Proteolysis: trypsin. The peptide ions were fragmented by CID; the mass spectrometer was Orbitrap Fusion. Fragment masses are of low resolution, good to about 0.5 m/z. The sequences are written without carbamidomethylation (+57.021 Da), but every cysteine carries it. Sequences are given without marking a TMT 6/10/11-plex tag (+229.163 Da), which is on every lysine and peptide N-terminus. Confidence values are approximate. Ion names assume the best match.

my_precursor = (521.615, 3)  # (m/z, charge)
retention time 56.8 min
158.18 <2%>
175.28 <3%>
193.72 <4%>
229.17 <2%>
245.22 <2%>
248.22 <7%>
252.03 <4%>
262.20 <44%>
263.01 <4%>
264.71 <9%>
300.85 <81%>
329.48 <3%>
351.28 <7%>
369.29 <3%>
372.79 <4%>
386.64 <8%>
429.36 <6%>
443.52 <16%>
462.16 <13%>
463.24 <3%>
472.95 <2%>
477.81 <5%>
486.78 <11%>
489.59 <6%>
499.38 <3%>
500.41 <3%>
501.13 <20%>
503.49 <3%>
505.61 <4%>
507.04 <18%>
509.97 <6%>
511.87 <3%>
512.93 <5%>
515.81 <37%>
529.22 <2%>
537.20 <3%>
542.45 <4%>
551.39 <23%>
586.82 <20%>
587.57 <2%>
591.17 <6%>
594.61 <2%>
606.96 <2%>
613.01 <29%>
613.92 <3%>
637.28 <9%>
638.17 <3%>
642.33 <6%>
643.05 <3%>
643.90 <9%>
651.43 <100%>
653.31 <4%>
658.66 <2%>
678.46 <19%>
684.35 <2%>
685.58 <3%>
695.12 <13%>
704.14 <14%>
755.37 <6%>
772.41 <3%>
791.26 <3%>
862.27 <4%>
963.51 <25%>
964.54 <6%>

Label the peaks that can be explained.
y1 175.28 | y2 262.20 | y4 462.16 | y5 591.17 | y6 678.46 | y9 963.51 | b3^2+ 300.85 | b5 772.41 | b6^2+ 443.52 | b7^2+ 486.78 | b8^2+ 551.39 | b9^2+ 586.82 | b10^2+ 651.43 | b11^2+ 695.12 | y1-NH3 158.18 | precursor-H2O^3+ 515.81 | y4 13C 463.24 | y9 13C 964.54

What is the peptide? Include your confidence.
RVDTALSEAESR (prob. 0.99)

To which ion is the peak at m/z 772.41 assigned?
The signal at m/z 772.41 is annotated b5: the first 5 residues (RVDTA), charge 1+.

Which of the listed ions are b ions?
b3, b5, b6, b7, b8, b9, b10 and b11.

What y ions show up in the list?
y1, y2, y4, y5, y6 and y9.

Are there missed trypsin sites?
Yes; the enzyme missed 1, after R1.